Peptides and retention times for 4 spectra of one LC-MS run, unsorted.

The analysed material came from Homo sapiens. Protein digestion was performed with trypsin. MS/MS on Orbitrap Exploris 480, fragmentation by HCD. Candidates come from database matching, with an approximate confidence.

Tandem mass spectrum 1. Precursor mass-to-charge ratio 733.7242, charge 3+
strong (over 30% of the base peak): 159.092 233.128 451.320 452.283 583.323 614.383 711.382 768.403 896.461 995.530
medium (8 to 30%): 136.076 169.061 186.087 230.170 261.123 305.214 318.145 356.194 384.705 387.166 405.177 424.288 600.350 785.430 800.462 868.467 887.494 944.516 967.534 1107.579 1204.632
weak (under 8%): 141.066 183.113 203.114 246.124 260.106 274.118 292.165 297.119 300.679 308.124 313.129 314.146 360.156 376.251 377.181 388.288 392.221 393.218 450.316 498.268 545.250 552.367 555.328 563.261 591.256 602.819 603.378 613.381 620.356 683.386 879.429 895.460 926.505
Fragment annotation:
136.08  immonium Y
159.09  immonium W
186.09  int QG
233.13  int PY-CO
246.12  int SW-CO
260.11  int MQ
261.12  int PY
274.12  int SW
305.21  whole tag
308.12  int YGS
314.15  int QGQ
318.15  int PYG
392.22  y3-NH3^2
405.18  int PYGS
424.29  a1
451.32  y1
452.28  b1
555.33  a2
583.32  b2
591.26  int PYGSW
602.82  y7^2
614.38  y2
683.39  a3
711.38  b3
768.40  b4
800.46  y3
868.47  a5
879.43  b5-NH3
887.49  y4
896.46  b5
926.51  y5-H2O
944.52  y5
967.53  a6
995.53  b6
1107.58  y6
1204.63  y7
Ranked matches:
1. [+304.2071]-FMQGQVPYGSWYK[+304.2071]	almost certain
Recorded at 110.8 min

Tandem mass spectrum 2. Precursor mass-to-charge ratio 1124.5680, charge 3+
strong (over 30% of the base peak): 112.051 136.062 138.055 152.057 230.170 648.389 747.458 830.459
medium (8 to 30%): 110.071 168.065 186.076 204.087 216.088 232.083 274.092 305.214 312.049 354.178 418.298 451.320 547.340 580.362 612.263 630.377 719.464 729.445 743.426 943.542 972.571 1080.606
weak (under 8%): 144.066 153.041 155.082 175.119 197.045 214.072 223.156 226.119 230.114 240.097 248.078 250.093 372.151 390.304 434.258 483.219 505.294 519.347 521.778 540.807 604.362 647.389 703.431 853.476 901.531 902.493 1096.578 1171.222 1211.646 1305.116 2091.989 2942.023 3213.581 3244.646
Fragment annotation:
110.07  immonium H
226.12  int PGA
305.21  whole tag
354.18  int PGAQ
372.15  int QQD
390.30  a1
418.30  b1
451.32  y1
483.22  int PGAQE
519.35  a2
540.81  y6^2
547.34  b2
580.36  y2
612.26  int PGAQEE
630.38  b3-H2O
648.39  b3
719.46  a4
729.45  b4-H2O
743.43  y3
747.46  b4
830.46  y4
901.53  b6
943.54  y5
972.57  b7
1080.61  y6
1211.65  y7
Ranked matches:
1. [+304.2071]-LETVPGAQEETTTQQDQMHLSYEK[+304.2071]	almost certain
Recorded at 90.9 min

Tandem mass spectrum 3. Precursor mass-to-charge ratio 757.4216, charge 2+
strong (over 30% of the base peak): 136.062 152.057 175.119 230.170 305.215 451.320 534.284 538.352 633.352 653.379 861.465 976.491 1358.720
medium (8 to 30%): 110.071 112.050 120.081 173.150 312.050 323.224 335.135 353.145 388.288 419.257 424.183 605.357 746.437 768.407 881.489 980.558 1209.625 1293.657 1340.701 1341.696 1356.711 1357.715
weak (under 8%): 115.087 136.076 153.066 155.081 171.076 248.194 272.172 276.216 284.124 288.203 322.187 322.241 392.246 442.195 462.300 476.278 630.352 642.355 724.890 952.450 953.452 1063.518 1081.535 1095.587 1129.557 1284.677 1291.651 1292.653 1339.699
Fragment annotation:
305.22  whole tag
419.26  b1
451.32  y1
534.28  b2
538.35  y2
605.36  a3
633.35  b3
653.38  y3
746.44  b4
768.41  y4
861.47  b5
881.49  y5
976.49  b6
980.56  y6
1063.52  b7
1095.59  y7
Ranked matches:
1. [+304.2071]-NDVLDDSK[+304.2071]	almost certain
Recorded at 72.9 min

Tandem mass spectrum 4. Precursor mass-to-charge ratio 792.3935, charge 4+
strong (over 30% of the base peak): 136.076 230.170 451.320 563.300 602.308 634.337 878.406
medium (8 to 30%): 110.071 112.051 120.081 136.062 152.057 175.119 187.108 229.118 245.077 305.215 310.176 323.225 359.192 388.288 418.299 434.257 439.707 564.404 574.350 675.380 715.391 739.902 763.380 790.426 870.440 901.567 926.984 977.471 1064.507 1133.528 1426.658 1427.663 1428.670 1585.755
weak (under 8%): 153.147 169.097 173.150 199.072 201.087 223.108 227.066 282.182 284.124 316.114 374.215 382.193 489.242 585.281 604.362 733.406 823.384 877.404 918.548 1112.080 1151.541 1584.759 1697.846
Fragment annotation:
136.08  immonium Y
169.10  int VS-H2O
175.12  y1
187.11  int VS
201.09  int EA
227.07  int ED-H2O
245.08  int ED
305.22  whole tag
316.11  int AED
374.22  y3
434.26  b1
563.30  b2
574.35  y7^2
585.28  y5-NH3
602.31  y5
634.34  b3
675.38  y9^2
715.39  y6
739.90  y10^2
763.38  b4
790.43  y11^2
870.44  y12^2
878.41  b5
926.98  y13^2
977.47  b6
1064.51  b7
1133.53  b8-H2O
1151.54  b8
Ranked matches:
1. [+304.2071]-EEAEDVSSYLC[+57.0215]TESDK[+304.2071]IPMAQR	almost certain
Recorded at 101.1 min